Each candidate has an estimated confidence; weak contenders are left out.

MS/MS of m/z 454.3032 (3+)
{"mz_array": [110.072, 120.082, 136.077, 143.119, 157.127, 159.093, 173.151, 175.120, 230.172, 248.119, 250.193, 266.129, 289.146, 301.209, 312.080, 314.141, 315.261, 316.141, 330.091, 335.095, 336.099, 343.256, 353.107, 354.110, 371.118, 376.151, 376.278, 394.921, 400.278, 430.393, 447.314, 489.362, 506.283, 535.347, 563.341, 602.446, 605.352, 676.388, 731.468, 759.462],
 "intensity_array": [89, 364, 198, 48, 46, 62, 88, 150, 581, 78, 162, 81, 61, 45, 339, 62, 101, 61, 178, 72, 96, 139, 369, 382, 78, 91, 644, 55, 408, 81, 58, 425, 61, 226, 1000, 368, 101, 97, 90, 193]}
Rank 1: [+229.1629]-IGYPVLLK[+229.1629] (very likely, 95%)
PTMs: a TMT 6/10/11-plex tag on the N-terminus and a TMT 6/10/11-plex tag on K8 | Elemental formula: C61[13C]8H115N11[15N]2O14 | Monoisotopic mass: 1359.8896 Da | Matched intensity: 56% | Bond coverage: 6 of 7 | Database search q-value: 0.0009 | Stretches of unproven order: P4-V5
Peak labels:
b3: 563.341
y1: 376.278
cleaved tag: 230.172
y2: 489.362
b2: 400.278
y3: 602.446
a3: 535.347
immonium Y: 136.077
b5: 759.462
b1: 343.256
a1: 315.261
a5: 731.468

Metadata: Sample: Cupriavidus necator H16. Cells lysed in urea or heated over a 30–100 °C gradient then lysed; tryptic digestion, TMT-10plex labelling for thermal profiling; nano-LC C18, 300 min gradient; Q Exactive positive mode, top-12 DDA HCD; MaxQuant search. Recorded for this sample: strain: H16; material: cells. Proteolysis: trypsin. Analysis was carried out on Q Exactive. The peak lists were processed by MaxQuant, which moves fragments of known charge to their 1+ m/z.